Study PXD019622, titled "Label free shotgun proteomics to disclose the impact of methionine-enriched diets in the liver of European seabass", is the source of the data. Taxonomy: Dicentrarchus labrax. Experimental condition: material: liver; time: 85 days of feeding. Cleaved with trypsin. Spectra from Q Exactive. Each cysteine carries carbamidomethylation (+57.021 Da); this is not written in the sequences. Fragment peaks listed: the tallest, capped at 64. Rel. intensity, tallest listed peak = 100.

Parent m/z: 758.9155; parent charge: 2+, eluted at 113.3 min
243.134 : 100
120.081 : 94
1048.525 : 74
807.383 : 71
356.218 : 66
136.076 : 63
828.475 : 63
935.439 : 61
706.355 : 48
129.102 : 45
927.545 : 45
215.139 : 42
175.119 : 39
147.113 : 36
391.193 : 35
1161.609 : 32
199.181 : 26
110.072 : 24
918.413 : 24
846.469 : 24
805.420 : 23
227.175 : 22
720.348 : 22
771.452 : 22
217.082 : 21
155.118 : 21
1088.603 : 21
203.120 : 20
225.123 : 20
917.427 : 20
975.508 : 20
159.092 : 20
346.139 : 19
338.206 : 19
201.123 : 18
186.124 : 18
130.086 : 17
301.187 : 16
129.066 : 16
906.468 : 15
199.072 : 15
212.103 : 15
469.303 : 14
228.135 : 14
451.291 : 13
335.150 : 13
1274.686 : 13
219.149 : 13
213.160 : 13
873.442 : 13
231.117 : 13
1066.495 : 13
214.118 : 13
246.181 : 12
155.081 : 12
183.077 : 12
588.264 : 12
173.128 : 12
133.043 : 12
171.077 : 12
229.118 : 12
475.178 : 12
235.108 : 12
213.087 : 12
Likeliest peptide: ELLLLQSTLDSER [very strong, 99%]
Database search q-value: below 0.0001; From protein: Rho-associated protein kinase (rock1, A0A8C4ERE8); Position in protein: 607-619; Observed mass: 1515.816 Da; Order taken from the database: E1-L2, T8-D10, S11-E12
Marked peaks: y1 (175.12), a2 (215.14), b2-H2O (225.12), b2 (243.13), b3-H2O (338.21), b3 (356.22), y3 (391.19), b4-H2O (451.29), b4 (469.30), y6 (720.35), y7 (807.38), y8-H2O (917.43), y8-NH3 (918.41), y8 (935.44), y9 (1048.53), y10 (1161.61), y11 (1274.69)